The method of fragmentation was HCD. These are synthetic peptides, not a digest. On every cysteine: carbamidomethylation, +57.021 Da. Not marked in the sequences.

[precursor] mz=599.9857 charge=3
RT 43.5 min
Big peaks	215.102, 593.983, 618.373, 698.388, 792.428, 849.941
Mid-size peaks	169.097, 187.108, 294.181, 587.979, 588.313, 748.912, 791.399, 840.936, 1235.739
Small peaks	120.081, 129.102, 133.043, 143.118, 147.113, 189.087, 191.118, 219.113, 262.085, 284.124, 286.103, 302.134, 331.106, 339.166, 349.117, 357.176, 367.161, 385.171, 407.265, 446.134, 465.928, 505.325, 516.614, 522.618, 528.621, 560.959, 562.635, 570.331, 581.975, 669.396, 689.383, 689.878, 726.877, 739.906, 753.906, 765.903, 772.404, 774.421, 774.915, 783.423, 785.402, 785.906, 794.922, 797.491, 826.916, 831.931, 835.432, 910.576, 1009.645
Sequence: VDSTCPEVIKVYIFK
Certainty: very high, 99%
Elemental formula: C83H132N18O24S | Mass error: -1.7 ppm | Bond coverage: 13 of 14 | Neutral mass: 1796.935 Da | Order not fixed by the main ion series: P6-E7
Assigned peaks:
m/z 120.081: imm. F
m/z 129.102: y1-H2O
m/z 133.043: imm. C(cam)
m/z 147.113: y1
m/z 187.108: a2
m/z 189.087: internal-ST
m/z 215.102: b2
m/z 262.085: internal-TC
m/z 284.124: b3-H2O
m/z 294.181: y2
m/z 302.134: b3
m/z 331.106: internal-STC-H2O
m/z 349.117: internal-STC
m/z 385.171: b4-H2O
m/z 407.265: y3
m/z 505.325: y8++
m/z 528.621: y13+++
m/z 570.331: y4
m/z 593.983: precursor-H2O+++
m/z 618.373: y10++
m/z 669.396: y5
m/z 689.383: y11-H2O++
m/z 689.878: y11-NH3++
m/z 698.388: y11++
m/z 739.906: y12-H2O++
m/z 748.912: y12++
m/z 783.423: y13-H2O++
m/z 792.428: y13++
m/z 797.491: y6
m/z 840.936: y14-H2O++
m/z 849.941: y14++
m/z 910.576: y7
m/z 1009.645: y8
m/z 1235.739: y10